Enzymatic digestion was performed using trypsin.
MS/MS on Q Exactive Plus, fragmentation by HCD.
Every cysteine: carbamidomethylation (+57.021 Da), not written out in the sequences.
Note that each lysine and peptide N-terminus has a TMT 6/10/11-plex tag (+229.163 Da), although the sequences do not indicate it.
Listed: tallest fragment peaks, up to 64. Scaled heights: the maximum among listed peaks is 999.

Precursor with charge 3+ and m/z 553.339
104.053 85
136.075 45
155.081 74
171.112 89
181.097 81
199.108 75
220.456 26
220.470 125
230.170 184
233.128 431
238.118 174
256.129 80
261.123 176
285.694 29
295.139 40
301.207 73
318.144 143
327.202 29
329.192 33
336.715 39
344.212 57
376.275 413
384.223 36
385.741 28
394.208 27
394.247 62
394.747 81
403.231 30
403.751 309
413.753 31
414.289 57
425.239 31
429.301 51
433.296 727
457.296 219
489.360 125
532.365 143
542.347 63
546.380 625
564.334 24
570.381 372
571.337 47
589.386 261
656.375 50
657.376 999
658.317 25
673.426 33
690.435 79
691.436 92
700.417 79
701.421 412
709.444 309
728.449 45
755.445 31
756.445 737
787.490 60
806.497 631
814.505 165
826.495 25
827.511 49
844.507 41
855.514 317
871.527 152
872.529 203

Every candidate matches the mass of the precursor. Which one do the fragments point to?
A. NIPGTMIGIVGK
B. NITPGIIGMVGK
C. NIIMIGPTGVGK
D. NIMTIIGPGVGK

(C)

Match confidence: probable, 90%
Ions assigned: [(433.296, "y(2)"), (376.275, "y(1)"), (701.421, "b(4)"), (570.381, "b(3)"), (589.386, "y(4)"), (457.296, "b(2)"), (230.170, "intact tag"), (238.118, "int. GPT-H2O"), (814.505, "b(5)"), (871.527, "b(6)"), (532.365, "y(3)"), (104.053, "imm M"), (256.129, "int. GPT"), (690.435, "y(5)"), (394.247, "y(6)^2"), (787.490, "y(6)"), (344.212, "b(1)"), (429.301, "a(2)"), (844.507, "y(7)"), (336.715, "y(5)-H2O^2"), (673.426, "a(4)"), (413.753, "y(7)-H2O^2"), (826.495, "y(7)-H2O")]